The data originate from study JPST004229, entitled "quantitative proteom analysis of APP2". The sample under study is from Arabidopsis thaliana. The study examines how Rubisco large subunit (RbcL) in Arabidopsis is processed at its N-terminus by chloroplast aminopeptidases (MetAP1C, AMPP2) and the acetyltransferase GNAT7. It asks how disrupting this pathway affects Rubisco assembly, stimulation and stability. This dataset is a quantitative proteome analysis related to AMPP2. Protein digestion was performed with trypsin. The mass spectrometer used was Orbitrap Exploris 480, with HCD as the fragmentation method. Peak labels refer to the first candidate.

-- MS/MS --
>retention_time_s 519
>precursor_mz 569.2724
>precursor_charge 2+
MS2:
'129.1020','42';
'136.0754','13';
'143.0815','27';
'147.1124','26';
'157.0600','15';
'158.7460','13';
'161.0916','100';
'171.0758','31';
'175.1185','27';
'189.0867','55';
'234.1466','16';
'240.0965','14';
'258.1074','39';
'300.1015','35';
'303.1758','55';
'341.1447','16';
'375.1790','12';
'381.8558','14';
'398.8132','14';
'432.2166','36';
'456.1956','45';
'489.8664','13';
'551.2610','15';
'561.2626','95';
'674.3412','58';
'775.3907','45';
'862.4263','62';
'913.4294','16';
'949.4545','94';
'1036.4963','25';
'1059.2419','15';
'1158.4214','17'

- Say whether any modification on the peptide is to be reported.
  No modifications to list.

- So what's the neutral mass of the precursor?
  1136.530 Da, where the mass equals 2 times (m/z − 1.00728).

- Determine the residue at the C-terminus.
  The residue is arginine (R).

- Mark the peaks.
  {"161.0916": "a_2", "561.2626": "y_4", "949.4545": "y_8", "862.4263": "y_7", "674.3412": "y_5", "189.0867": "b_2", "303.1758": "y_2", "775.3907": "y_6", "258.1074": "b_3-H2O", "432.2166": "y_3", "171.0758": "b_2-H2O", "175.1185": "y_1", "1036.4963": "y_9"}

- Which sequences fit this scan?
  TSSSTIEEQR
Probability correct: 0.99

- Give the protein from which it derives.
  Phosphoglucan, water dikinase, chloroplastic (GWD3, Q6ZY51), residues 55 to 64 (not unique: other genes encoding it, 4).